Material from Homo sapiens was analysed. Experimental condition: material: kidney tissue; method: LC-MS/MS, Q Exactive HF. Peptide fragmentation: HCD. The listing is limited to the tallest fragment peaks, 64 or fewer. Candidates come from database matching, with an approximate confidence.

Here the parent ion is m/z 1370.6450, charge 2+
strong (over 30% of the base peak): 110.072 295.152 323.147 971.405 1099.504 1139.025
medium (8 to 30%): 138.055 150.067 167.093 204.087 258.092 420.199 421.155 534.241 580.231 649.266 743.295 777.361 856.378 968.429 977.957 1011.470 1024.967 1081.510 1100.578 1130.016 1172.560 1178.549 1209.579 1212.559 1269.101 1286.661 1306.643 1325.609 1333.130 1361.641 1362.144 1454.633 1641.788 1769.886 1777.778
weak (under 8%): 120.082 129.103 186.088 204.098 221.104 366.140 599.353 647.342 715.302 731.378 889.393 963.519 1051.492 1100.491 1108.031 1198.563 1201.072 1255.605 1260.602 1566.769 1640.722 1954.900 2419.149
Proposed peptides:
1) GAGHPC(+57.02)YLDKPEEWHTGLLDFLQG [high, 99%]
PTMs: carbamidomethylation on C6
Mass error: +0.1 ppm
From protein: Putative protein-lysine deacylase ABHD14B (ABHD14B, Q96IU4)
Residues: 185-208
Ion assignments: 110.07 imm. H | 120.08 imm. F | 186.09 b3 | 204.10 y2 | 258.09 internal-PC(+57.02) | 295.15 a4 | 323.15 b4 | 420.20 b5 | 421.16 internal-PC(+57.02)Y | 534.24 internal-PC(+57.02)YL | 580.23 b6 | 649.27 internal-PC(+57.02)YLD | 715.30 a7 | 743.30 b7 | 777.36 internal-PC(+57.02)YLDK | 856.38 b8 | 889.39 b15 2+ | 963.52 y9 | 968.43 b17 2+ | 971.41 b9 | 1024.97 b18 2+ | 1081.51 b19 2+ | 1099.50 b10 | 1100.58 y10 | 1130.02 b20-H2O 2+ | 1139.03 b20 2+ | 1178.55 b11-H2O | 1201.07 y20-NH3 2+ | 1209.58 y20 2+ | 1212.56 b21 2+ | 1269.10 b22 2+ | 1286.66 y11 | 1333.13 b23 2+ | 1361.64 precursor-H2O 2+ | 1362.14 precursor-NH3 2+ | 1454.63 b13 | 1640.72 b14 | 1641.79 y14 | 1769.89 y15 | 1777.78 b15